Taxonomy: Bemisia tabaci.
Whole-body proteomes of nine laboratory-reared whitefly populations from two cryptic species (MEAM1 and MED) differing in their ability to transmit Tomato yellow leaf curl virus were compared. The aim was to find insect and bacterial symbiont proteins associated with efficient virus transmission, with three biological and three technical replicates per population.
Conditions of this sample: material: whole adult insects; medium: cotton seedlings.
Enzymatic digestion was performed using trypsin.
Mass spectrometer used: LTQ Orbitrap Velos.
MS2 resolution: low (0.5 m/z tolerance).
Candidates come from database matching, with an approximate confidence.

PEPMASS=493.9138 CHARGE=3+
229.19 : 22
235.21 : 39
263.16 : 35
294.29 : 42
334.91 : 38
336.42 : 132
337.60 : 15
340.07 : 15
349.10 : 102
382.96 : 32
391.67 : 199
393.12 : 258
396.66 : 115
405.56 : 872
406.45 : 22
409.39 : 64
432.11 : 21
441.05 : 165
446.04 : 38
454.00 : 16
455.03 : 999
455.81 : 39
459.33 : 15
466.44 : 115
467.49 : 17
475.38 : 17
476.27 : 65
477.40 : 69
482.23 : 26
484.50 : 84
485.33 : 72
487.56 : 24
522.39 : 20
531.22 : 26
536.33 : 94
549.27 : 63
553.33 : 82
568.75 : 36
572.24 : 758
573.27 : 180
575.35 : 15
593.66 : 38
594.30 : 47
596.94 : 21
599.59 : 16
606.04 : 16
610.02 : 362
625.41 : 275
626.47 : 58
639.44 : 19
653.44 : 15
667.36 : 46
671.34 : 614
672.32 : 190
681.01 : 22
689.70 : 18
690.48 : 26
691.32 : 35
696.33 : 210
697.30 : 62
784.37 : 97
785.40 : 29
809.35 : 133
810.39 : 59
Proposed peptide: GHEGPAFLVYDFK
Chance of being right: 99%
Runners-up: n/a
Modifications: none
Elemental formula: C71H98N16O19
Calculated monoisotopic mass: 1478.7194 Da
Precursor error: +0.1 ppm
Bond coverage: 7 of 12
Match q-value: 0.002
Source protein: Cytochrome c oxidase subunit 4 (BEMITA_LOCUS8931, A0A9P0AEP5)
Taxon: Bemisia tabaci
Observed mass: 1478.720 Da
Stretches of unproven order: G1-A6
Peak annotations:
294.29 → y2
336.42 → y5^2
349.10 → b7^2
393.12 → y6^2
405.56 → b8^2
455.03 → b9^2
466.44 → y7^2
531.22 → b6-18
536.33 → b10^2
549.27 → b6
572.24 → y4
573.27 → y4+i
667.36 → b12^2
671.34 → y5
672.32 → y5+i
696.33 → b7
697.30 → b7+i
784.37 → y6
785.40 → y6+i
809.35 → b8
810.39 → b8+i